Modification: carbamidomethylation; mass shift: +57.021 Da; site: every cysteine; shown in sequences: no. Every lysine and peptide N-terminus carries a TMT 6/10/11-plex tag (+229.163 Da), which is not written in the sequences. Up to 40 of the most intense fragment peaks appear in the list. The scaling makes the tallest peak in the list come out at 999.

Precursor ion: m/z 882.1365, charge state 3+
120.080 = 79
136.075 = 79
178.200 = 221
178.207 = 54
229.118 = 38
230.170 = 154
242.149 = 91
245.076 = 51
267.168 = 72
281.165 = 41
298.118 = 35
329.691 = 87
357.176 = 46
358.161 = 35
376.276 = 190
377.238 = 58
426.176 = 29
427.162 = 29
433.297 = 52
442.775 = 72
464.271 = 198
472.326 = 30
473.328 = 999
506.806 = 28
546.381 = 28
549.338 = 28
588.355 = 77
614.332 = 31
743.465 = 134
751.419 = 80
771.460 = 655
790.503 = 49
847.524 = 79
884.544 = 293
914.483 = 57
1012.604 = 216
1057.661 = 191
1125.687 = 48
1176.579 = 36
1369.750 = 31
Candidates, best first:
* FSPPILQLDEVDFYYDPK, confident
PTMs: only the fixed ones; Theoretical neutral mass: 2643.3878 Da; Precursor error: -0.0 ppm; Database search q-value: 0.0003; Protein match: ATP-binding cassette sub-family F member 3 (Abcf3, Q8K268); Organism: Mus musculus; Precursor neutral mass: 2643.388 Da; Stretches of unproven order: P3-I5, D9-E10, D12-F13
Fragment assignments: 120.080 imm F, 136.075 imm Y, 229.118 int(LD), 230.170 whole tag, 242.149 int(LQ), 245.076 int(DE), 357.176 int(QLD), 358.161 int(LDE), 376.276 y1, 377.238 b1, 464.271 b2, 473.328 y2, 549.338 int(PPILQ), 588.355 y3, 743.465 a5, 751.419 y4, 771.460 b5, 884.544 b6, 914.483 y5, 1012.604 b7, 1125.687 b8, 1176.579 y7, 1369.750 b10

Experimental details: In terms of species, the sample is from Mus musculus. Conditions of this sample: run type: fraction series; material: liver; genotype: Hlcs floxed; time: 24 h fasted; tmt mix: eGFP-injected control and iCre-injected Hlcs liver knockout; fraction: 8. Cleavage enzyme: trypsin. Fragment spectra were generated by HCD and measured on Orbitrap Fusion Lumos.